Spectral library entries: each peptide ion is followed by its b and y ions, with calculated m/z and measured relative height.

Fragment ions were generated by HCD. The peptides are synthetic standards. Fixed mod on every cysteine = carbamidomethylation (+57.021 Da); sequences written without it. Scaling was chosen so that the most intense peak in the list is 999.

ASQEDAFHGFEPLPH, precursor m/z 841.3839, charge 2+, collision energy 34
peak_mz=156.077 height=529 ion=y1
peak_mz=159.076 height=20 ion=b2
peak_mz=253.130 height=999 ion=y2
peak_mz=287.135 height=10 ion=b3
peak_mz=366.214 height=20 ion=y3
peak_mz=416.178 height=20 ion=b4
peak_mz=463.266 height=100 ion=y4
peak_mz=467.233 height=10 ion=y8^2+
peak_mz=472.199 height=10 ion=b9^2+
peak_mz=531.205 height=40 ion=b5
peak_mz=602.242 height=30 ion=b6
peak_mz=715.323 height=10 ion=b13^2+
peak_mz=749.310 height=30 ion=b7
peak_mz=796.399 height=50 ion=y7
peak_mz=886.369 height=90 ion=b8
peak_mz=933.458 height=50 ion=y8
peak_mz=943.390 height=70 ion=b9
peak_mz=1080.526 height=20 ion=y9
peak_mz=1090.459 height=70 ion=b10
peak_mz=1151.563 height=20 ion=y10
peak_mz=1219.501 height=150 ion=b11
peak_mz=1266.590 height=20 ion=y11
peak_mz=1316.554 height=40 ion=b12
peak_mz=1395.633 height=10 ion=y12
peak_mz=1429.638 height=80 ion=b13

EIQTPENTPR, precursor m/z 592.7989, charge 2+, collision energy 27
peak_mz=243.134 height=70 ion=b2
peak_mz=272.172 height=60 ion=y2
peak_mz=357.182 height=190 ion=y6^2+
peak_mz=371.193 height=110 ion=b3
peak_mz=373.219 height=40 ion=y3
peak_mz=407.706 height=50 ion=y7^2+
peak_mz=471.736 height=50 ion=y8^2+
peak_mz=472.240 height=80 ion=b4
peak_mz=487.262 height=50 ion=y4
peak_mz=616.305 height=30 ion=y5
peak_mz=713.358 height=999 ion=y6
peak_mz=814.405 height=370 ion=y7
peak_mz=942.464 height=200 ion=y8

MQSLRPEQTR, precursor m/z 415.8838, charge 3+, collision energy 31
peak_mz=175.119 height=80 ion=y1
peak_mz=260.106 height=40 ion=b2
peak_mz=276.167 height=10 ion=y2
peak_mz=315.664 height=30 ion=y5^2+
peak_mz=393.714 height=30 ion=y6^2+
peak_mz=450.257 height=80 ion=y7^2+
peak_mz=493.773 height=999 ion=y8^2+
peak_mz=533.268 height=10 ion=y4
peak_mz=557.802 height=709 ion=y9^2+
peak_mz=630.321 height=220 ion=y5

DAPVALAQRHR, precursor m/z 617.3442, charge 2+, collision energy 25
peak_mz=175.119 height=150 ion=y1
peak_mz=284.124 height=10 ion=b3
peak_mz=312.178 height=40 ion=y2
peak_mz=383.193 height=10 ion=b4
peak_mz=454.230 height=20 ion=b5
peak_mz=524.312 height=90 ion=y9^2+
peak_mz=559.831 height=999 ion=y10^2+
peak_mz=596.338 height=10 ion=y4
peak_mz=851.496 height=10 ion=y7
peak_mz=922.510 height=30 ion=b9
peak_mz=1059.569 height=120 ion=b10

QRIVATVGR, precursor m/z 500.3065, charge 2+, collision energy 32
peak_mz=175.119 height=799 ion=y1
peak_mz=232.140 height=120 ion=y2
peak_mz=285.167 height=320 ion=b2
peak_mz=331.209 height=100 ion=y3
peak_mz=335.206 height=50 ion=b6^2+
peak_mz=398.251 height=80 ion=b3
peak_mz=432.257 height=290 ion=y4
peak_mz=436.277 height=130 ion=y8^2+
peak_mz=497.319 height=100 ion=b4
peak_mz=503.294 height=729 ion=y5
peak_mz=568.357 height=170 ion=b5
peak_mz=602.362 height=589 ion=y6
peak_mz=669.404 height=310 ion=b6
peak_mz=715.446 height=999 ion=y7
peak_mz=768.473 height=350 ion=b7
peak_mz=825.494 height=390 ion=b8

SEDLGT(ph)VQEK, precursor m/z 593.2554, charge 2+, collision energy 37
peak_mz=147.113 height=999 ion=y1
peak_mz=217.082 height=809 ion=b2
peak_mz=276.155 height=250 ion=y2
peak_mz=332.109 height=799 ion=b3
peak_mz=404.214 height=240 ion=y3
peak_mz=503.282 height=200 ion=y4

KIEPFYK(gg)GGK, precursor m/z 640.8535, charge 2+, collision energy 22
peak_mz=147.113 height=60 ion=y1
peak_mz=242.186 height=130 ion=b2
peak_mz=261.156 height=90 ion=y3
peak_mz=371.229 height=370 ion=b3
peak_mz=455.743 height=40 ion=y7^2+
peak_mz=503.294 height=50 ion=y4
peak_mz=520.264 height=60 ion=y8^2+
peak_mz=576.806 height=80 ion=y9^2+
peak_mz=666.357 height=70 ion=y5
peak_mz=778.413 height=30 ion=b6
peak_mz=910.478 height=999 ion=y7
peak_mz=1020.551 height=60 ion=b7
peak_mz=1039.521 height=569 ion=y8
peak_mz=1152.605 height=360 ion=y9

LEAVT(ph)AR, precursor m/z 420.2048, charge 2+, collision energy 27
peak_mz=175.119 height=150 ion=y1
peak_mz=243.134 height=879 ion=b2
peak_mz=246.156 height=330 ion=y2
peak_mz=263.623 height=20 ion=y4^2+
peak_mz=299.141 height=40 ion=y5^2+
peak_mz=314.171 height=150 ion=b3
peak_mz=427.170 height=70 ion=y3
peak_mz=526.238 height=80 ion=y4
peak_mz=597.276 height=999 ion=y5
peak_mz=726.318 height=250 ion=y6

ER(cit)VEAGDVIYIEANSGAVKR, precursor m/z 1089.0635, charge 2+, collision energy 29
peak_mz=175.119 height=250 ion=y1
peak_mz=287.135 height=220 ion=b2
peak_mz=386.203 height=290 ion=b3
peak_mz=586.283 height=80 ion=b5
peak_mz=617.373 height=70 ion=y6
peak_mz=731.416 height=80 ion=y7
peak_mz=758.332 height=200 ion=b7
peak_mz=802.453 height=390 ion=y8
peak_mz=831.944 height=80 ion=y16^2+
peak_mz=857.400 height=60 ion=b8
peak_mz=896.465 height=210 ion=y17^2+
peak_mz=931.496 height=669 ion=y9
peak_mz=946.000 height=190 ion=y18^2+
peak_mz=1044.580 height=529 ion=y10
peak_mz=1207.643 height=999 ion=y11
peak_mz=1320.727 height=679 ion=y12
peak_mz=1419.795 height=220 ion=y13
peak_mz=1591.844 height=320 ion=y15
peak_mz=1662.881 height=90 ion=y16

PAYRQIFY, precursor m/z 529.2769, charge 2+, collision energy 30
peak_mz=169.097 height=200 ion=b2
peak_mz=182.081 height=500 ion=y1
peak_mz=308.664 height=370 ion=b5^2+
peak_mz=329.150 height=519 ion=y2
peak_mz=365.206 height=709 ion=b6^2+
peak_mz=438.740 height=250 ion=b7^2+
peak_mz=488.262 height=80 ion=b4
peak_mz=616.320 height=390 ion=b5
peak_mz=726.393 height=80 ion=y5
peak_mz=729.404 height=999 ion=b6
peak_mz=876.473 height=430 ion=b7
peak_mz=889.457 height=500 ion=y6
peak_mz=960.494 height=500 ion=y7

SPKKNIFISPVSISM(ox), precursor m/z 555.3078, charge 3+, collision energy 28
peak_mz=157.097 height=30 ion=b3^2+
peak_mz=166.053 height=729 ion=y1
peak_mz=185.092 height=50 ion=b2
peak_mz=253.085 height=999 ion=y2
peak_mz=313.187 height=20 ion=b3
peak_mz=366.169 height=50 ion=y3
peak_mz=408.242 height=50 ion=b7^2+
peak_mz=453.201 height=30 ion=y4
peak_mz=464.784 height=70 ion=b8^2+
peak_mz=508.300 height=80 ion=b9^2+
peak_mz=556.827 height=50 ion=b10^2+
peak_mz=606.361 height=190 ion=b11^2+
peak_mz=649.323 height=30 ion=y6
peak_mz=649.877 height=350 ion=b12^2+
peak_mz=668.409 height=40 ion=b6
peak_mz=706.419 height=190 ion=b13^2+
peak_mz=736.355 height=10 ion=y7
peak_mz=749.935 height=140 ion=b14^2+
peak_mz=815.477 height=30 ion=b7
peak_mz=928.561 height=80 ion=b8
peak_mz=1015.594 height=70 ion=b9
peak_mz=1298.747 height=10 ion=b12